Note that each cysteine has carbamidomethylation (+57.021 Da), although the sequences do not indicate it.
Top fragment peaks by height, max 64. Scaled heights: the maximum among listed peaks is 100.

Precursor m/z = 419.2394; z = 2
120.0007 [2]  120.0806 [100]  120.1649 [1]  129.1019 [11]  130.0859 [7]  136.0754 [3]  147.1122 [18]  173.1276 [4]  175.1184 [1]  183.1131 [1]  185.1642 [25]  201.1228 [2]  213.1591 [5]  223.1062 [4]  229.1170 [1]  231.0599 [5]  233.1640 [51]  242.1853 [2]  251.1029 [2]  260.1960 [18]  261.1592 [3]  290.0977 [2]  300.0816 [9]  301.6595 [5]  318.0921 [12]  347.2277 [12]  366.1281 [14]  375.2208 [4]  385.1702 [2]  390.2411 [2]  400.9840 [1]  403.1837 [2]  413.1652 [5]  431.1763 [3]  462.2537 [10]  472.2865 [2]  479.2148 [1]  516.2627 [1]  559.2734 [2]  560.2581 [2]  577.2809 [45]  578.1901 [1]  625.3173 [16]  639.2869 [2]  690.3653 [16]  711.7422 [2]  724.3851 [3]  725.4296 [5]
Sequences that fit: {"LVSYDLK": "95%"}
Elemental formula: C39H64N8O12
Mass error: -0.1 ppm
Cleavages seen: 5 of 6
Precursor neutral mass: 836.464 Da
Order not fixed by the main ion series: S3-Y4
Peak labels: 147.1122: y1 | 260.1960: y2 | 375.2208: y3 | 625.3173: y5 | 724.3851: y6 | 213.1591: b2 | 129.1019: y1-H2O | 130.0859: y1-NH3 | 242.1853: y2-H2O | 185.1642: a2 | 366.1281: int SYD | 479.2148: int SYDL | 136.0754: Y immonium

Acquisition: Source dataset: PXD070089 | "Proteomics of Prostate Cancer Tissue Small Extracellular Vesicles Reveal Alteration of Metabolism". The sample material stems from Mus musculus. Sample conditions: material: prostate tissue small extracellular vesicles; extract: ultracentrifugation with iodixanol density cushion. Digested with trypsin. Instrument and fragmentation method: Q Exactive HF, HCD.